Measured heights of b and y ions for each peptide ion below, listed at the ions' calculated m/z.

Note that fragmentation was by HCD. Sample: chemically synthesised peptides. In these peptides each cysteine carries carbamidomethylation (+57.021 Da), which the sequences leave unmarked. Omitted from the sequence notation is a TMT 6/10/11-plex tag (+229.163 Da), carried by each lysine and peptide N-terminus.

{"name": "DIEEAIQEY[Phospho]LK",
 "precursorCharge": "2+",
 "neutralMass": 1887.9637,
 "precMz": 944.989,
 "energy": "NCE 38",
 "mz_values": [345.197, 376.276, 458.281, 489.360, 587.324, 716.366, 732.389, 787.404, 861.432, 900.488, 1028.546, 1102.575, 1157.589, 1173.612, 1302.654, 1400.618, 1431.697, 1513.703, 1544.781],
 "intensity_values": [96, 100, 37, 35, 60, 75, 25, 93, 10, 51, 25, 13, 21, 13, 5, 5, 3, 4, 5],
 "label": ["b1", "y1", "b2", "y2", "b3", "b4", "y3", "b5", "y4", "b6", "b7", "y6", "b8", "y7", "y8", "b9", "y9", "b10", "y10"]}

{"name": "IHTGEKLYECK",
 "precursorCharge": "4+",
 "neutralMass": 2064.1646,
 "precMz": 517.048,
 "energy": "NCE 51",
 "mz_values": [240.660, 291.184, 319.695, 343.254, 375.566, 376.276, 384.216, 480.313, 536.306, 562.845, 581.361, 638.382, 665.349, 767.425, 828.412, 941.496],
 "intensity_values": [38, 14, 19, 100, 4, 47, 8, 40, 31, 6, 3, 5, 18, 8, 8, 1],
 "label": ["b2++", "b3++", "b4++", "b1", "b6+++", "y1", "b5++", "b2", "y2", "b6++", "b3", "b4", "y3", "b5", "y4", "y5"]}

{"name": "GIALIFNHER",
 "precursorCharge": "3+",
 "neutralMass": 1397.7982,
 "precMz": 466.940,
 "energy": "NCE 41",
 "mz_values": [175.119, 221.114, 278.135, 287.192, 304.162, 400.276, 441.220, 471.313, 555.263, 584.397, 697.481, 702.332, 815.416],
 "intensity_values": [24, 3, 1, 15, 8, 48, 10, 100, 13, 41, 4, 21, 4],
 "label": ["y1", "y3++", "y4++", "b1", "y2", "b2", "y3", "b3", "y4", "b4", "b5", "y5", "y6"]}

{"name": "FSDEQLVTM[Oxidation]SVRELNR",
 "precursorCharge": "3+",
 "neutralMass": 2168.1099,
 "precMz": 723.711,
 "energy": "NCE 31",
 "mz_values": [175.119, 377.239, 402.246, 579.298, 708.340, 795.917, 836.399, 884.443, 949.483, 998.006, 1048.551],
 "intensity_values": [67, 17, 33, 67, 33, 33, 100, 17, 67, 33, 33],
 "label": ["y1", "b1", "y3", "b3", "b4", "y13++", "b5", "b13++", "b6", "b15++", "b7"]}

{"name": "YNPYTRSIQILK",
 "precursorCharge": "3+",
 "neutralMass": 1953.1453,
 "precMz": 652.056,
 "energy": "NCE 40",
 "mz_values": [376.276, 393.234, 489.360, 507.276, 512.774, 543.863, 602.444, 604.329, 612.832, 675.919, 676.862, 724.445, 730.502, 733.404, 767.393, 781.467, 789.946, 843.586, 868.440, 930.619, 1352.716],
 "intensity_values": [100, 34, 61, 85, 7, 5, 24, 7, 6, 3, 21, 25, 19, 10, 21, 19, 9, 6, 15, 14, 4],
 "label": ["y1", "b1", "y2", "b2", "b6++", "y7++", "y3", "b3", "b8++", "y9++", "b9++", "y10++", "y4", "b10++", "b4", "y11++", "b11++", "y5", "b5", "y6", "b9"]}

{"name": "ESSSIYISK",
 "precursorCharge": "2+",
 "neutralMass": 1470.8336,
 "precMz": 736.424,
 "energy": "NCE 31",
 "mz_values": [359.213, 376.276, 446.245, 463.308, 533.277, 576.392, 620.309, 733.393, 739.455, 852.539, 896.456, 939.571, 1009.540, 1026.603, 1096.572, 1113.635],
 "intensity_values": [62, 36, 29, 91, 27, 47, 44, 77, 100, 21, 76, 27, 63, 27, 30, 72],
 "label": ["b1", "y1", "b2", "y2", "b3", "y3", "b4", "b5", "y4", "y5", "b6", "y6", "b7", "y7", "b8", "y8"]}

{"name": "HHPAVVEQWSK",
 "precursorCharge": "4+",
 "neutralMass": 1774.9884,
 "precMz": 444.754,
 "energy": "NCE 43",
 "mz_values": [252.648, 301.174, 336.693, 367.229, 376.276, 386.227, 435.761, 463.308, 500.282, 503.282, 504.288, 601.341, 649.387, 672.378, 771.446, 870.515],
 "intensity_values": [24, 25, 100, 51, 43, 36, 6, 73, 2, 4, 83, 1, 6, 5, 3, 1],
 "label": ["b2++", "b3++", "b4++", "b1", "y1", "b5++", "b6++", "y2", "b7++", "y6++", "b2", "b3", "y3", "b4", "b5", "b6"]}

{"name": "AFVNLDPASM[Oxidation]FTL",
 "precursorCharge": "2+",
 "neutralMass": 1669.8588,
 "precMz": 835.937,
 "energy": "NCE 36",
 "mz_values": [132.102, 233.150, 301.207, 380.218, 448.276, 547.344, 661.387, 774.471, 782.375, 889.498, 986.551, 1057.588, 1144.620],
 "intensity_values": [1, 7, 10, 2, 18, 17, 28, 15, 2, 100, 3, 8, 3],
 "label": ["y1", "y2", "b1", "y3", "b2", "b3", "b4", "b5", "y7", "b6", "b7", "b8", "b9"]}

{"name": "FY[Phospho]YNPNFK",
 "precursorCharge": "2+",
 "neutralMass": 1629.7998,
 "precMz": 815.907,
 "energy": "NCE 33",
 "mz_values": [367.724, 376.276, 377.239, 523.344, 620.268, 637.387, 734.440, 783.332, 848.483, 897.375, 994.427, 1011.546, 1108.470, 1254.576, 1255.539],
 "intensity_values": [1, 65, 46, 33, 28, 8, 100, 21, 22, 64, 3, 12, 10, 8, 14],
 "label": ["y4++", "y1", "b1", "y2", "b2", "y3", "y4", "b3", "y5", "b4", "b5", "y6", "b6", "y7", "b7"]}

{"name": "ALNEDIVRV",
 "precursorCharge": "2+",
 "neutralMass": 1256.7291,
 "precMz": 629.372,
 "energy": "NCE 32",
 "mz_values": [118.086, 274.187, 301.207, 373.256, 414.291, 486.340, 528.334, 570.832, 601.367, 657.377, 730.409, 772.404, 844.452, 885.488, 957.536, 984.556],
 "intensity_values": [2, 9, 32, 6, 17, 100, 10, 50, 16, 14, 2, 78, 6, 19, 10, 8],
 "label": ["y1", "y2", "b1", "y3", "b2", "y4", "b3", "b8++", "y5", "b4", "y6", "b5", "y7", "b6", "y8", "b7"]}

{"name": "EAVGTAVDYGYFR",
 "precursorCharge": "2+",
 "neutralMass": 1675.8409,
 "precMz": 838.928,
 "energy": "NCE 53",
 "mz_values": [175.119, 322.187, 359.213, 430.250, 485.251, 529.318, 542.272, 586.340, 687.387, 705.336, 758.425, 857.493, 972.520],
 "intensity_values": [42, 7, 100, 63, 2, 22, 5, 25, 16, 12, 8, 1, 4],
 "label": ["y1", "y2", "b1", "b2", "y3", "b3", "y4", "b4", "b5", "y5", "b6", "b7", "b8"]}

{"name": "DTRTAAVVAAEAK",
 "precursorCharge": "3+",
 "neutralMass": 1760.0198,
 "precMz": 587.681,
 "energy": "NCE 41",
 "mz_values": [301.677, 345.197, 352.200, 376.276, 387.719, 423.238, 446.245, 447.313, 472.772, 522.306, 557.825, 576.355, 593.343, 647.393, 657.864, 708.922, 718.430, 774.431, 817.498, 845.468, 916.567, 944.536],
 "intensity_values": [9, 74, 10, 74, 15, 65, 9, 100, 86, 76, 60, 52, 34, 83, 23, 45, 74, 11, 32, 17, 13, 29],
 "label": ["b3++", "b1", "b4++", "y1", "b5++", "b6++", "b2", "y2", "b7++", "b8++", "b9++", "y3", "b10++", "y4", "b11++", "y12++", "y5", "b5", "y6", "b6", "y7", "b7"]}

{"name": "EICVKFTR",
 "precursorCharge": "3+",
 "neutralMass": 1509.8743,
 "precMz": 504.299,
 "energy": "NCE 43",
 "mz_values": [175.119, 276.167, 359.213, 390.750, 423.235, 440.284, 472.297, 520.300, 544.831, 576.842, 618.365, 632.328, 731.396, 780.493, 879.561, 1039.592, 1152.676],
 "intensity_values": [100, 14, 80, 4, 15, 6, 57, 12, 75, 31, 14, 60, 19, 6, 4, 6, 5],
 "label": ["y1", "y2", "b1", "y4++", "y3", "y5++", "b2", "y6++", "b5++", "y7++", "b6++", "b3", "b4", "y4", "y5", "y6", "y7"]}

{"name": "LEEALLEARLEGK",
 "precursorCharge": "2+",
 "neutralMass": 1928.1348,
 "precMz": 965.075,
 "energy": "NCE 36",
 "mz_values": [343.254, 376.276, 433.297, 451.785, 472.297, 562.340, 601.339, 627.866, 664.909, 672.377, 675.424, 729.430, 748.930, 777.440, 785.461, 831.525, 898.545, 902.562, 1027.587, 1031.605, 1098.624, 1144.689, 1254.725, 1257.773, 1328.810, 1457.853, 1496.852, 1586.895],
 "intensity_values": [92, 88, 84, 28, 78, 13, 78, 12, 41, 78, 37, 49, 49, 19, 78, 18, 51, 100, 63, 29, 11, 46, 18, 33, 48, 35, 25, 46],
 "label": ["b1", "y1", "y2", "y6++", "b2", "y3", "b3", "b9++", "y10++", "b4", "y4", "y11++", "b11++", "b12++", "b5", "y5", "b6", "y6", "b7", "y7", "b8", "y8", "b9", "y9", "y10", "y11", "b11", "y12"]}